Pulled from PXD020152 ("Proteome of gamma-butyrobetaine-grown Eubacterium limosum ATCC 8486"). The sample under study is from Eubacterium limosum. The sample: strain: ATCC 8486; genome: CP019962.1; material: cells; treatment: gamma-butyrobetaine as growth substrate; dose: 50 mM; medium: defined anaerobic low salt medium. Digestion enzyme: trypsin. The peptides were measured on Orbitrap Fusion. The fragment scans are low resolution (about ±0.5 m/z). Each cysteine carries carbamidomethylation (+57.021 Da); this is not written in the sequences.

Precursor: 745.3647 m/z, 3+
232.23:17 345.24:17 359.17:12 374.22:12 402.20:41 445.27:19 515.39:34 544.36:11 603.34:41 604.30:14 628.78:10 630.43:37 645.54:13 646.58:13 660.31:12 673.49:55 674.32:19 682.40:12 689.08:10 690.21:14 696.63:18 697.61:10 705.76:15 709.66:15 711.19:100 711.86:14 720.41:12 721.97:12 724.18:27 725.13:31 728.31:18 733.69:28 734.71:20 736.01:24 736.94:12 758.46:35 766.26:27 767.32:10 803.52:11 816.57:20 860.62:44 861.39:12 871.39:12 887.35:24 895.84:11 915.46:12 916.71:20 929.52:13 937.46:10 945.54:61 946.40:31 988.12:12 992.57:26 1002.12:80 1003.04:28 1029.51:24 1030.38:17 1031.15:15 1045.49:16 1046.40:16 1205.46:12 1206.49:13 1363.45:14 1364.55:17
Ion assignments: 232.23 y_2, 345.24 y_3, 402.20 y_4, 515.39 y_5, 630.43 y_6, 758.46 y_7, 871.39 y_8, 1029.51 y_10, 816.57 y_15²⁺, 359.17 b_4, 766.26 b_7, 992.57 b_9, 1205.46 b_11, 1363.45 b_13, 682.40 b_13²⁺, 860.62 b_16²⁺, 945.54 b_18²⁺, 1002.12 b_19²⁺, 673.49 b_13-H2O²⁺, 603.34 b_6 or b_11²⁺, 767.32 b_7+i, 1030.38 y_10+i
Peptide candidates:
1) VAGMN[+0.9840]EYPENVSALQDLGIGR [90%]
Mods: deamidation on N5
Theoretical neutral mass: 2233.0685 Da
Mass error: +1.7 ppm
Bond coverage: 12 of 20
Precursor neutral mass: 2233.072 Da